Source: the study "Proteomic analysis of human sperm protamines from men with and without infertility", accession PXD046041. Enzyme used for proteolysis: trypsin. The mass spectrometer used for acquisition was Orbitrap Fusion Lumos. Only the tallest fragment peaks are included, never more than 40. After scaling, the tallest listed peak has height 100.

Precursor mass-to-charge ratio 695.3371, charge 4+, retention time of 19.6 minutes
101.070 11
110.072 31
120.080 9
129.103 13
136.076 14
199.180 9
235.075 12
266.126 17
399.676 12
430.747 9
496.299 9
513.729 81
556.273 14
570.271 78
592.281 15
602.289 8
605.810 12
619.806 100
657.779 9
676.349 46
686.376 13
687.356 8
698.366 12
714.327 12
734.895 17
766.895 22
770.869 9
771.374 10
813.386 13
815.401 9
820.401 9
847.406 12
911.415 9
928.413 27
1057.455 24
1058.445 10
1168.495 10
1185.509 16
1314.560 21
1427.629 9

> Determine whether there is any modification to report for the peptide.
No, none to report.

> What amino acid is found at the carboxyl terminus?
Alanine [A].

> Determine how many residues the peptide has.
It contains 25 residues.

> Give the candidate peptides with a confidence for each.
{"HQHGSHGGLDIVIIEQEDDSDRHLA": 0.99}

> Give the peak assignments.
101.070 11 Q immonium
110.072 31 H immonium
120.080 9 n/a
129.103 13 n/a
136.076 14 n/a
199.180 9 n/a
235.075 12 n/a
266.126 17 b2
399.676 12 b8²⁺
430.747 9 n/a
496.299 9 y4
513.729 81 b10²⁺
556.273 14 n/a
570.271 78 b11²⁺
592.281 15 n/a
602.289 8 n/a
605.810 12 n/a
619.806 100 b12²⁺
657.779 9 y11²⁺
676.349 46 b13²⁺
686.376 13 n/a
687.356 8 n/a
698.366 12 y6
714.327 12 y12²⁺
734.895 17 n/a
766.895 22 n/a
770.869 9 y13²⁺
771.374 10 y13²⁺ isotope
813.386 13 y7
815.401 9 n/a
820.401 9 y14²⁺
847.406 12 n/a
911.415 9 b9
928.413 27 y8
1057.455 24 y9
1058.445 10 n/a
1168.495 10 y10-NH3
1185.509 16 y10
1314.560 21 y11
1427.629 9 y12

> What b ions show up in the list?
b2, b8, b9, b10, b11, b12 and b13.

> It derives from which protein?
Semenogelin-1 (SEMG1, P04279), residues 426 to 450.

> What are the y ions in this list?
y4, y6, y7, y8, y9, y10, y11, y12, y13 and y14.

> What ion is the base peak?
m/z 619.806, ion b12²⁺, the first 12 residues (HQHGSHGGLDIV), charge 2+.